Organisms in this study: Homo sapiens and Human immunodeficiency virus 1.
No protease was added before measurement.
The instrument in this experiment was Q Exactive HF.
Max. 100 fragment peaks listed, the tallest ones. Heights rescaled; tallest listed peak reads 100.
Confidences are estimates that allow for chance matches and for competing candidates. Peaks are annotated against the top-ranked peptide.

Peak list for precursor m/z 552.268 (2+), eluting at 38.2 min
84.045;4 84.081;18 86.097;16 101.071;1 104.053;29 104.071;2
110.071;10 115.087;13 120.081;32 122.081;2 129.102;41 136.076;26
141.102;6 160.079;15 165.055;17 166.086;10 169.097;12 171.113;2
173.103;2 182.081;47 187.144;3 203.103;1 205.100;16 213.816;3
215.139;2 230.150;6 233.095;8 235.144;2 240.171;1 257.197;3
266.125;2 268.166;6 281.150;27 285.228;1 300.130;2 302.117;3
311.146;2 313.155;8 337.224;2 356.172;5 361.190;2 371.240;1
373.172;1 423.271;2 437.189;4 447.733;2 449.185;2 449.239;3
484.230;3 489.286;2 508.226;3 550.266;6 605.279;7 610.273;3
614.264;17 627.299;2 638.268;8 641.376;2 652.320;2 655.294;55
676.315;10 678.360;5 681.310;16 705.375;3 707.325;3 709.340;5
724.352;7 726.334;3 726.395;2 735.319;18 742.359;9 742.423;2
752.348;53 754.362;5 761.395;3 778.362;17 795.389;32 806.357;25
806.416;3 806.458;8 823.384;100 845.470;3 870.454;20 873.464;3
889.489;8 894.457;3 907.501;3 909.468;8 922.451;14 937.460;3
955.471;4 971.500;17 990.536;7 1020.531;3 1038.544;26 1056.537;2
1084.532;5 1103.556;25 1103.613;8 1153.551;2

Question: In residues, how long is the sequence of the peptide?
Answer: Its length is 10 residues.

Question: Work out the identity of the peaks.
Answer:
mz,ion
84.045,Imm-Q-NH3
101.071,Imm-Q
110.071,Imm-H
120.081,Imm-F
136.076,Imm-Y
141.102,int(PA-CO)
169.097,int(PA)
171.113,int(AV)
182.081,y1+
266.125,int(HQ)
268.166,int(PAV)
281.150,y2+
300.130,int(QGN)
356.172,b3+
437.189,int(HQGN)
449.239,y4+
484.230,b4+
627.299,a6+
638.268,b6-NH3+
655.294,b6+
724.352,a7+
735.319,b7-NH3+
752.348,b7+
795.389,a8+
806.357,b8-NH3+
823.384,b8+
894.457,a9+
922.451,b9+

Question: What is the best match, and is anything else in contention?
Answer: FAHQGNPAVY
Reliability: 99%
Close rivals: none
Likely co-fragmented peptide: MTKKPGM[+15.9949]FF [z=2] - y1+ 166.086, b2+ 233.095, y2+ 313.155, b3+ 361.190, b4+ 489.286, y5+ 614.264, y6+ 742.359, y7+ 870.454, b8+ 937.460, y8+ 971.500